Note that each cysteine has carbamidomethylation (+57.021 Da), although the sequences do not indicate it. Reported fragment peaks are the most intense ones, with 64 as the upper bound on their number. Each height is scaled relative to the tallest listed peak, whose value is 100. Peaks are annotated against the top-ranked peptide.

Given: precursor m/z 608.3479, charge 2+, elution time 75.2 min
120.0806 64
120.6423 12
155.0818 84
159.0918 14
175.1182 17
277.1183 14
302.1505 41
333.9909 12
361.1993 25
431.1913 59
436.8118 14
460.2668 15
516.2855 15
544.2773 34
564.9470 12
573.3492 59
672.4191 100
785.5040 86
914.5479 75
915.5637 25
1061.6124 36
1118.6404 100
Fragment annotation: 175.1182: y1; 361.1993: y2; 460.2668: y3; 573.3492: y4; 672.4191: y5; 785.5040: y6; 914.5479: y7; 1061.6124: y8; 1118.6404: y9; 155.0818: b2; 302.1505: b3; 431.1913: b4; 544.2773: b5; 516.2855: a5; 277.1183: internal FE; 120.0806: imm F; 159.0918: imm W
First choice: PGFELVIVWR
Conf.: 99%
Modifications: none
Chemical formula: C60H90N14O13
Matched intensity: 92%
Bond coverage: 9 of 9
Species: Homo sapiens
Observed mass: 1214.681 Da
Order not shown by the fragments: none

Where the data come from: The sample was taken from Homo sapiens. Conditions of this sample: material: cell lysate affinity pull-down. Proteolytic enzyme: trypsin. Peptides were fragmented with HCD and the spectra were recorded on Q Exactive Plus.